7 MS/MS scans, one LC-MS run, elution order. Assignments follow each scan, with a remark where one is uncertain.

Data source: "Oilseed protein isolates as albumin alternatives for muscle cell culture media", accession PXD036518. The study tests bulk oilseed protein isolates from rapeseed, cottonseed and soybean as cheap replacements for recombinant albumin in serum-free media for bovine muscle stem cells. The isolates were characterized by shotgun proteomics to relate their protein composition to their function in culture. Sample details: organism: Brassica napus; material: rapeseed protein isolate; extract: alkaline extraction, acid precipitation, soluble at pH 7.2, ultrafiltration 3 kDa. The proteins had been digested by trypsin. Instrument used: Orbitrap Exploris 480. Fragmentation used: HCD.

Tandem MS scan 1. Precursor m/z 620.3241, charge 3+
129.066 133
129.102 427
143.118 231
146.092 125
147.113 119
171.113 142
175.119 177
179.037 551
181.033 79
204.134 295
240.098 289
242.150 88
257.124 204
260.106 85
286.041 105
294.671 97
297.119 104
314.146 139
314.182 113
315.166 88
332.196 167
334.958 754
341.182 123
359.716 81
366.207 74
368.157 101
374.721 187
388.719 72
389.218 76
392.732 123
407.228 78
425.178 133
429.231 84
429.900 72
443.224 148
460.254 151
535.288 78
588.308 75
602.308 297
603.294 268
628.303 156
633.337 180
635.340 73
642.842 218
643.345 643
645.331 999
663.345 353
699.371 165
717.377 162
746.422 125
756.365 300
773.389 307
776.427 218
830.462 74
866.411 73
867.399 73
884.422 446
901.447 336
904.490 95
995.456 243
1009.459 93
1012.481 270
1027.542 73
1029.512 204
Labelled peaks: 147.113 -> y1 +K, 204.134 -> y2 +G, 332.196 -> y3 +Q, 460.254 -> y4 +Q, 588.308 -> y5 +Q, 645.331 -> y6 +G, 773.389 -> y7 +Q, 901.447 -> y8 +Q, 1029.512 -> y9 +Q, 171.113 -> b2 +AV, 717.377 -> b5 +K(+162.05)QQ, 830.462 -> b6 +I, 129.102 -> y1-H2O, 314.182 -> y3-H2O, 315.166 -> y3-NH3, 443.224 -> y4-NH3, 628.303 -> y6-NH3, 756.365 -> y7-NH3, 884.422 -> y8-NH3, 1012.481 -> y9-NH3, 699.371 -> b5-H2O, 143.118 -> a2, 314.146 -> internal QQG
Proposed sequence: AVK(+162.05)QQIQQQGQQQGK, good
Mods: a hexose on K3

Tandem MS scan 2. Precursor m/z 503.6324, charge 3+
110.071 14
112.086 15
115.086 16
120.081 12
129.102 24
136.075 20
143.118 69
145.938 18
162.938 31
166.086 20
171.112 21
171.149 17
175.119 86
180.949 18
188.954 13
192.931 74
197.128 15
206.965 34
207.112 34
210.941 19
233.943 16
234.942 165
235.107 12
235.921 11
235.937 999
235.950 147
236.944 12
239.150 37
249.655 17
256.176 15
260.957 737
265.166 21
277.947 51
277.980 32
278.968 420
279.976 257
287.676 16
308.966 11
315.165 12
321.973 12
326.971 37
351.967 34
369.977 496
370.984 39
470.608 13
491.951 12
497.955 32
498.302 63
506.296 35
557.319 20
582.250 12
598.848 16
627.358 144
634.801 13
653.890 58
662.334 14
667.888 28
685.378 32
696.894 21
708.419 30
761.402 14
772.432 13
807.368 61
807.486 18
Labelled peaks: 175.119 -> y1 +R, 498.302 -> y4 +P(+15.99)PL, 249.655 -> y4^2+, 598.848 -> y10^2+, 627.358 -> y11^2+ +G, 470.608 -> y12^3+ +R, 256.176 -> b2 +VR, 557.319 -> b5 +GPF, 685.378 -> b6 +Q, 506.296 -> b9^2+ +VAR, 667.888 -> b12^2+ +P(+15.99)PL, 708.419 -> y6-NH3, 807.486 -> y7-NH3, 696.894 -> y12-NH3^2+, 239.150 -> b2-NH3, 120.081 -> b2-NH3^2+, 497.955 -> parent-NH3^3+, 112.086 -> R-NH3 immonium
Proposed sequence: VRGPFQVARP(+15.99)PLR, speculative; else VRGPFQVARP(+15.99)PIR, speculative; else VRGPFQVARPP(+15.99)LR, speculative

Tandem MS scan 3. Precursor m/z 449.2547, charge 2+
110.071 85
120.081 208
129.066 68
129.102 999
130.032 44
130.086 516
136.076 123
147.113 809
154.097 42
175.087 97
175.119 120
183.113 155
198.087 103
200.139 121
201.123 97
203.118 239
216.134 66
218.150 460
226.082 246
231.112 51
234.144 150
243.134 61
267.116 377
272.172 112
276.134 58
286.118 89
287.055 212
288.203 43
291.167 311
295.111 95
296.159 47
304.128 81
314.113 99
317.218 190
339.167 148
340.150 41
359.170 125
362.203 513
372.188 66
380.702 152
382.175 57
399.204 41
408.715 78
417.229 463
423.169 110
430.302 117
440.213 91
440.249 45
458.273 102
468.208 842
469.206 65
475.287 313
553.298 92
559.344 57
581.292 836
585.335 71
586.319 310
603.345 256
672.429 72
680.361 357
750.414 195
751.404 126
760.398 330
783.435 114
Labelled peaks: 147.113 -> y1 +K, 218.150 -> y2 +A, 317.218 -> y3 +V, 430.302 -> y4 +I, 559.344 -> y5 +E, 672.429 -> y6 +L, 226.082 -> b2 +QD(-18.01), 339.167 -> b3 +L, 468.208 -> b4 +E, 581.292 -> b5 +I, 680.361 -> b6 +V, 751.404 -> b7 +A, 129.102 -> y1-H2O, 130.086 -> y1-NH3, 200.139 -> y2-H2O, 201.123 -> y2-NH3, 198.087 -> a2, 440.213 -> a4, 553.298 -> a5, 440.249 -> parent-H2O^2+, 340.150 -> internal D(-18.01)LE
Proposed sequence: QD(-18.01)LEIVAK, good
Mods: dehydration on D2 | Protein's organism: Brassica napus

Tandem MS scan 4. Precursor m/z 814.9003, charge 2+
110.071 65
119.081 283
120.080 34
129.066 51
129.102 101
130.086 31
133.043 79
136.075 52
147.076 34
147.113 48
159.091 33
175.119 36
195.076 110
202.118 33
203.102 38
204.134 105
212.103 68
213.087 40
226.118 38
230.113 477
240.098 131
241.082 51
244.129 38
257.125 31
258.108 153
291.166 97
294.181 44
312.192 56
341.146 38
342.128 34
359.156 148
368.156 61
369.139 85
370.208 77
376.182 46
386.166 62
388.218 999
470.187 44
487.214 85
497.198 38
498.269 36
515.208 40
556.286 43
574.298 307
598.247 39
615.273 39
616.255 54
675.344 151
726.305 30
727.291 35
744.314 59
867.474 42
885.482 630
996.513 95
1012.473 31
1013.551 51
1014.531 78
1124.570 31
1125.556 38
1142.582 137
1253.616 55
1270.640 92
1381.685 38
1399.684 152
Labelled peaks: 147.113 -> y1 +K, 204.134 -> y2 +G, 291.166 -> y3 +S, 388.218 -> y4 +P, 574.298 -> y5 +W, 675.344 -> y6 +T, 885.482 -> y8 +PL, 1014.531 -> y9 +Q(+0.98), 1142.582 -> y10 +Q, 1270.640 -> y11 +Q, 1399.684 -> y12 +E, 230.113 -> b2 +TQ, 359.156 -> b3 +E, 487.214 -> b4 +Q, 615.273 -> b5 +Q, 744.314 -> b6 +Q(+0.98), 129.102 -> y1-H2O, 130.086 -> y1-NH3, 370.208 -> y4-H2O, 556.286 -> y5-H2O, 867.474 -> y8-H2O, 996.513 -> y9-H2O, 1124.570 -> y10-H2O, 1125.556 -> y10-NH3, 1253.616 -> y11-NH3, 1381.685 -> y12-H2O, 212.103 -> b2-H2O, 213.087 -> b2-NH3, 341.146 -> b3-H2O, 342.128 -> b3-NH3, 470.187 -> b4-NH3, 598.247 -> b5-NH3, 726.305 -> b6-H2O, 727.291 -> b6-NH3, 202.118 -> a2, 240.098 -> internal QE-H2O, 257.125 -> internal QQ, 258.108 -> internal QE, 294.181 -> internal PLT-H2O, 312.192 -> internal PLT, 368.156 -> internal QEQ-H2O, 386.166 -> internal QEQ, 498.269 -> internal PLTW, 515.208 -> internal EQQQ(+0.98), 159.091 -> W immonium
Proposed sequence: TQEQQQ(+0.98)PLTWPSGK, fair; else TQEQQ(+0.98)QPLTWPSGK, speculative

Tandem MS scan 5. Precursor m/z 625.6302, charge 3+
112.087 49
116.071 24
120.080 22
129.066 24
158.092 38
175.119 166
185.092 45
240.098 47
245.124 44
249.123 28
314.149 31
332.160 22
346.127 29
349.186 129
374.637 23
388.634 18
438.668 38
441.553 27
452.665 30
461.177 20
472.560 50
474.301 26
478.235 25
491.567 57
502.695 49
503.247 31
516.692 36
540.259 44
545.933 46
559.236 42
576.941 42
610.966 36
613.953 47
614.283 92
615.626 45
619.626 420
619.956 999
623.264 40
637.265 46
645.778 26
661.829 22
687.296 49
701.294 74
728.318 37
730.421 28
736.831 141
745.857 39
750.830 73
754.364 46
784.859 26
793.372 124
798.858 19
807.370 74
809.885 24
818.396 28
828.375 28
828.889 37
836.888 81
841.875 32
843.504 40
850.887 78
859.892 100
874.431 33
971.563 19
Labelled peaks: nothing assigned
Proposed sequence: none found

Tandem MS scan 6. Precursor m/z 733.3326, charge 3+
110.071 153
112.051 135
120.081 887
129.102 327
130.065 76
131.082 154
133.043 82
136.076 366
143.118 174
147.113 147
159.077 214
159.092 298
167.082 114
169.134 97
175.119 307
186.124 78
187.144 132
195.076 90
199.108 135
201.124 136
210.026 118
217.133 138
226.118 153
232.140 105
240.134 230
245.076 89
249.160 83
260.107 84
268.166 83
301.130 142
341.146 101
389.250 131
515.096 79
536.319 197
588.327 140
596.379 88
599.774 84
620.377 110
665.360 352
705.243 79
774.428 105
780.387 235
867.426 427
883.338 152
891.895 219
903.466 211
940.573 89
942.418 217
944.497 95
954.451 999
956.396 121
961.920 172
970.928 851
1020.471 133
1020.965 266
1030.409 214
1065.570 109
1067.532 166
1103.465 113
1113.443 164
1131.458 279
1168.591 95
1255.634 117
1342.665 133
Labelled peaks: 175.119 -> y1 +R, 389.250 -> y3 +IT, 536.319 -> y4 +F, 665.360 -> y5 +E, 780.387 -> y6 +D, 867.426 -> y7 +S, 954.451 -> y8 +S, 1067.532 -> y9 +L, 1168.591 -> y10 +T, 891.895 -> y15^2+, 942.418 -> y16^2+ +T, 970.928 -> y17^2+ +G, 1020.471 -> y18^2+ +V, 159.077 -> b2 +GT, 883.338 -> b9, 1030.409 -> b10 +F, 1131.458 -> b11 +T, 186.124 -> y3-H2O^2+, 961.920 -> y17-H2O^2+, 240.134 -> b3-H2O, 1113.443 -> b11-H2O, 131.082 -> a2, 1103.465 -> a11, 201.124 -> internal TV, 245.076 -> internal DE, 120.081 -> F immonium, 1020.965 -> y18^2+ isotope
Proposed sequence: GTVGTNSDEFTLSSDEFITR, carrying a sodium ion in place of a proton (+21.982 Da) at an undetermined site, good

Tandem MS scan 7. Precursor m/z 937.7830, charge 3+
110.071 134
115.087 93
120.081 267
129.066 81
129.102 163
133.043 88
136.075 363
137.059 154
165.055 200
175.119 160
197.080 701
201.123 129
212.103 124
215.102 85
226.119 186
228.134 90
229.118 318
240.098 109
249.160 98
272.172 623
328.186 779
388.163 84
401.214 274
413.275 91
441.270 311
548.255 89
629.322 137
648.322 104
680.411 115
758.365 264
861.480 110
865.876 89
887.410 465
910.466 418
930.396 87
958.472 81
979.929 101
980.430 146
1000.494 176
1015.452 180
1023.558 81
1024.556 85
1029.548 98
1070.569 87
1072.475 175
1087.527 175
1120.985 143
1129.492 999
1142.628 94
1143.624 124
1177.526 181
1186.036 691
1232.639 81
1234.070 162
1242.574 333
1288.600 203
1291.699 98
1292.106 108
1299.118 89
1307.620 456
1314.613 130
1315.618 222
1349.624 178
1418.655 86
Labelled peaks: 175.119 -> y1 +R, 272.172 -> y2 +P, 401.214 -> y3 +E, 629.322 -> y5 +ID, 758.365 -> y6 +E, 887.410 -> y7 +E, 1000.494 -> y8 +I, 1087.527 -> y9 +S, 1288.600 -> y11 +SN, 930.396 -> y15^2+, 979.929 -> y16^2+ +V, 1015.452 -> y17^2+ +A, 1072.475 -> y18^2+ +N, 1129.492 -> y19^2+ +N, 1186.036 -> y20^2+ +I, 1242.574 -> y21^2+ +L, 1292.106 -> y22^2+ +V, 1349.624 -> y23^2+ +D, 229.118 -> b2 +ID, 328.186 -> b3 +V, 441.270 -> b4 +L, 1120.985 -> y19-NH3^2+, 1177.526 -> y20-NH3^2+, 1234.070 -> y21-NH3^2+, 201.123 -> a2, 413.275 -> a4, 215.102 -> internal DV, 228.134 -> internal IN, 136.075 -> Y immonium, 980.430 -> y16^2+ isotope
Proposed sequence: IDVLINNAVEQYESNSIEEIDEPR and a sodium ion in place of a proton (+21.982 Da), position not fixed by the fragments, good
Protein's organism: Brassica napus